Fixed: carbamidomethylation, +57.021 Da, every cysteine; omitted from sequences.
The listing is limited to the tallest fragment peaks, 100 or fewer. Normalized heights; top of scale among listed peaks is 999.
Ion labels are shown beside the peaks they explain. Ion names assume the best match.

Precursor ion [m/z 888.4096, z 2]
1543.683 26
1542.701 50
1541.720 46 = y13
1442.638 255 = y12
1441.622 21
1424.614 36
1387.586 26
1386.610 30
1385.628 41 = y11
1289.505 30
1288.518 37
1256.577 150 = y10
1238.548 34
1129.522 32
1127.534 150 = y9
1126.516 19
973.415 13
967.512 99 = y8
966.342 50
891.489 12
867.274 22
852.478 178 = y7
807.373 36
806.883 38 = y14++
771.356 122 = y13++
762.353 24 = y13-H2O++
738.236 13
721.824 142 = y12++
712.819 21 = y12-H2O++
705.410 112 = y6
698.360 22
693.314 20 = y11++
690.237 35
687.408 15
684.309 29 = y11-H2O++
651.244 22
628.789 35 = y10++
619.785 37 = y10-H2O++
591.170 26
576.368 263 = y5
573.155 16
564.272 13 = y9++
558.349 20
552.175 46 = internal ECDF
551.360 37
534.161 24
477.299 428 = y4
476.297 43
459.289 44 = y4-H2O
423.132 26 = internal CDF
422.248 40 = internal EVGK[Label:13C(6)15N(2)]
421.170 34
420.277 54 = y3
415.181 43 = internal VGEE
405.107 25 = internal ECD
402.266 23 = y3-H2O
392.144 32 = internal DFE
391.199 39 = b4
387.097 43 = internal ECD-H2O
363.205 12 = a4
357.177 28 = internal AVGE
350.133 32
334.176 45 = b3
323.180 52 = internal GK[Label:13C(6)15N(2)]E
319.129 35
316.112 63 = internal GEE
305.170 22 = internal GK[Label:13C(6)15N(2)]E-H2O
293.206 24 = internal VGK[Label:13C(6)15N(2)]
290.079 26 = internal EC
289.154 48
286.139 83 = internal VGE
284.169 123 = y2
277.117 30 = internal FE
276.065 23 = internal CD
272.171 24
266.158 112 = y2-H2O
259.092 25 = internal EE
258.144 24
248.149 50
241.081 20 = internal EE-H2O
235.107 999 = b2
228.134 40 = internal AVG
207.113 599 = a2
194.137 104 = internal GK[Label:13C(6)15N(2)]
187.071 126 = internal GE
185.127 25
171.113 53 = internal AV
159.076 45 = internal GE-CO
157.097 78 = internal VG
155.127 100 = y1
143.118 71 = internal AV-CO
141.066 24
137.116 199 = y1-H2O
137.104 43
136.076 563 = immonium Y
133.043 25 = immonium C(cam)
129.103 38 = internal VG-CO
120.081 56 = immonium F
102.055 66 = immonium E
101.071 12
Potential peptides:
  YAVGEECDFEVGK[Label:13C(6)15N(2)]EK[Label:13C(6)15N(2)] - 99%
Modified residues: a heavy SILAC label on K13 and a heavy SILAC label on K15
Molecular formula: C64[13C]12H114N14[15N]4O28S
Monoisotopic mass: 1774.8055 Da
Share of listed intensity explained: 85%
Residues whose order the peaks leave open: none

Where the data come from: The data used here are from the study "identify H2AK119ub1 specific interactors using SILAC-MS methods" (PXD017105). Species sampled: Homo sapiens. Sample details: strain: HEK293T; material: nuclear extract pull-down; extract: mononucleosome pull-down, in-gel digest; bait: H2AK119ub1 mononucleosome and unmodified H2A mononucleosome mixed. The digestion used trypsin. MS/MS on Q Exactive, fragmentation by HCD.